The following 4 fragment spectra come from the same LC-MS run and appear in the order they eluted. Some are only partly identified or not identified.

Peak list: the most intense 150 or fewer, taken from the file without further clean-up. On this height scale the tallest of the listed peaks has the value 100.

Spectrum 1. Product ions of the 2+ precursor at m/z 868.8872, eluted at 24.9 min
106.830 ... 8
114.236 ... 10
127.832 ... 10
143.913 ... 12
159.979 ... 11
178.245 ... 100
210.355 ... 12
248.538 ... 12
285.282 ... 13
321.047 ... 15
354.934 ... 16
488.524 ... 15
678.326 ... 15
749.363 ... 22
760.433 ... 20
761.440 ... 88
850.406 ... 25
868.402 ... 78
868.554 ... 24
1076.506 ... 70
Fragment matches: no assignments
Peptide: unidentified
Observed mass: 1735.760 Da

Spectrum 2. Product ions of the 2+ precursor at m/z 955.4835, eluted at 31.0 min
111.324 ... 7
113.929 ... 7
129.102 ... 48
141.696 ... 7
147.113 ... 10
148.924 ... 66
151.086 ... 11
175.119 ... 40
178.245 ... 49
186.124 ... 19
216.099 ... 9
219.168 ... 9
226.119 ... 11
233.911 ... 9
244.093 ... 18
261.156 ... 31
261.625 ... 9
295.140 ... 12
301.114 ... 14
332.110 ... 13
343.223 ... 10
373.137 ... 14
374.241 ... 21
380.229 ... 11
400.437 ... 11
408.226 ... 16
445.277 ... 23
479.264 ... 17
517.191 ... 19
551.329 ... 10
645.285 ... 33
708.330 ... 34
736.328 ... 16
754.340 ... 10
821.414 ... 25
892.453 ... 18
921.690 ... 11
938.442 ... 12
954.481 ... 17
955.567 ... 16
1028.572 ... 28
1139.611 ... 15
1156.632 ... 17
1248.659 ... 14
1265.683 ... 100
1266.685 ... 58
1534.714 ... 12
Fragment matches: no assignments
Peptide: no reliable match
Observed mass: 1908.952 Da

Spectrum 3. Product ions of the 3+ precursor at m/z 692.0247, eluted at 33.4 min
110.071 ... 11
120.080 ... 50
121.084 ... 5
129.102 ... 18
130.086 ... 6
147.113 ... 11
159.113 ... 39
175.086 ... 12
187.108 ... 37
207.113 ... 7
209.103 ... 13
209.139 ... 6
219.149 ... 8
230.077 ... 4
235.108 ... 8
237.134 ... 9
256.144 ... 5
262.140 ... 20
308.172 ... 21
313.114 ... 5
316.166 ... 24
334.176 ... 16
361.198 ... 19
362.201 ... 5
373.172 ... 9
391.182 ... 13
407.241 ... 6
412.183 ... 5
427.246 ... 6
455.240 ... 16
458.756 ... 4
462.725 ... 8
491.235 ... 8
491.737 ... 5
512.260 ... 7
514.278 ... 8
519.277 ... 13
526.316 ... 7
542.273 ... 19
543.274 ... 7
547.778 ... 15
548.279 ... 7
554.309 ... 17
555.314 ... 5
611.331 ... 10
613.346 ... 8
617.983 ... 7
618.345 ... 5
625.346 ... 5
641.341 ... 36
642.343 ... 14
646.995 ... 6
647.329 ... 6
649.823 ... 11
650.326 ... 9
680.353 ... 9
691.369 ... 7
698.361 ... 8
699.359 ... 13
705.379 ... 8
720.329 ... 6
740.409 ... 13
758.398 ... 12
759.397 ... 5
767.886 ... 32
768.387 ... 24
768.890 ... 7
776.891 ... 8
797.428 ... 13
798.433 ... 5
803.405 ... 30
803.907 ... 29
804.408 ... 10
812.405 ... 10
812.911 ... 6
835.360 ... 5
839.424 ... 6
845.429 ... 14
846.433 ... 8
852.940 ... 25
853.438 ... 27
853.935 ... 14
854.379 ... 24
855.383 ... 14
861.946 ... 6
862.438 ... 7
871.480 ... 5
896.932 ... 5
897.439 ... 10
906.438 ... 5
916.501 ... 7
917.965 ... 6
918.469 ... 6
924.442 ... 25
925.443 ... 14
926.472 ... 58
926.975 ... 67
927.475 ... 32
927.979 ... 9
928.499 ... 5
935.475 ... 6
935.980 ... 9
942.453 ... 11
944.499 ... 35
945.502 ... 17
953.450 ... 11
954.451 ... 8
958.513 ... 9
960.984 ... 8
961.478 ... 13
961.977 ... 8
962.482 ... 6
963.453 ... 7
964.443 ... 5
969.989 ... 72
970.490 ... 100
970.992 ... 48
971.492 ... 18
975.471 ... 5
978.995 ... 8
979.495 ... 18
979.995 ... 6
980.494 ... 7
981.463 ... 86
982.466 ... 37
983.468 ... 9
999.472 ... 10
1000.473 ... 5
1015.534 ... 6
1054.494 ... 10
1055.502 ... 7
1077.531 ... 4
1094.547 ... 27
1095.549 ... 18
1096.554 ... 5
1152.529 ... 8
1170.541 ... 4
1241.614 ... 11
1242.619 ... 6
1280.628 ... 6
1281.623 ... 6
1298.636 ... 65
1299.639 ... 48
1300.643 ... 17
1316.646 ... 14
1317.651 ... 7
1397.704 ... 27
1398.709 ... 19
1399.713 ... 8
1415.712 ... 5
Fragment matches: no assignments
Peptide: unidentified
Observed mass: 2073.052 Da

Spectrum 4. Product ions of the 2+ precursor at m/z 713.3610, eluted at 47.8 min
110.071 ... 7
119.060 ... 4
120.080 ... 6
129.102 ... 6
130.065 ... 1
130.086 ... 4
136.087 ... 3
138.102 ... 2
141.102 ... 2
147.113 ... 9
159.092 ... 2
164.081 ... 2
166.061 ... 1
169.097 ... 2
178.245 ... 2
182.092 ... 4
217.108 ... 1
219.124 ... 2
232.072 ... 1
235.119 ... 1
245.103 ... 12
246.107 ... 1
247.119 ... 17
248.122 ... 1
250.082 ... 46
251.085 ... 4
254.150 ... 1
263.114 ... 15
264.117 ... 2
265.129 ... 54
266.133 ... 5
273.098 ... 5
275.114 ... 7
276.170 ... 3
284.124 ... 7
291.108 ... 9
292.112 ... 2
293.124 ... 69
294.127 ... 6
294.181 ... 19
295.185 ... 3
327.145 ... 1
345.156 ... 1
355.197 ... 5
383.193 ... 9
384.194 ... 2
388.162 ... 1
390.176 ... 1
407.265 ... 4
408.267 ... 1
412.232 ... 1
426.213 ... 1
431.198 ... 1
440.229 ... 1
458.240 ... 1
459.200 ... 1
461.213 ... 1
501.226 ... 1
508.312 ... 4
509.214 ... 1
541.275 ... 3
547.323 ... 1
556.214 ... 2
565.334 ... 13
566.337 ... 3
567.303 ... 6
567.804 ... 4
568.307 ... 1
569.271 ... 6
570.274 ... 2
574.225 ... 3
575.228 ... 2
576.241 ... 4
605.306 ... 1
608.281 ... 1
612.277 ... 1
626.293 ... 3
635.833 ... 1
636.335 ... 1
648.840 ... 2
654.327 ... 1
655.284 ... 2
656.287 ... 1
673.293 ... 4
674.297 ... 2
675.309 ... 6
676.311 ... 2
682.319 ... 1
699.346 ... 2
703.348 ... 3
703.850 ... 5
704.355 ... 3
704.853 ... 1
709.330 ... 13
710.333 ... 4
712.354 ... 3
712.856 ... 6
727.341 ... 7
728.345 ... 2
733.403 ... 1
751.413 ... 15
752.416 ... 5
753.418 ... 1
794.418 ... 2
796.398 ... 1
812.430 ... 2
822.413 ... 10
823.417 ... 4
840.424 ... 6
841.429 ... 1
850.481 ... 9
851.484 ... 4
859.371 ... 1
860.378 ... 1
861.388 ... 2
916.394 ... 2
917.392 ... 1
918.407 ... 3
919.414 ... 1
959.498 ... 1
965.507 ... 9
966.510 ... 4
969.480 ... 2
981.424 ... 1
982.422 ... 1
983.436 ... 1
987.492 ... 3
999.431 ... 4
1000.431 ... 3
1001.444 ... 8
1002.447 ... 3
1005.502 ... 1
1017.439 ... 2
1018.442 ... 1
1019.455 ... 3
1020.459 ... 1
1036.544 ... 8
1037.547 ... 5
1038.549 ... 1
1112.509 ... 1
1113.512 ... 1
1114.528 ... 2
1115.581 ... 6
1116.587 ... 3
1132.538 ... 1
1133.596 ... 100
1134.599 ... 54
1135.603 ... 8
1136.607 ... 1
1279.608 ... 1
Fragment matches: no assignments
Peptide: none found
Observed mass: 1424.707 Da

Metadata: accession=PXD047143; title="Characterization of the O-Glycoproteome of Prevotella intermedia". The sample was obtained from Prevotella intermedia ATCC 25611 = DSM 20706. Sample conditions: strain: ATCC 25611. Enzyme used for proteolysis: trypsin. MS instrument: Orbitrap Fusion Lumos.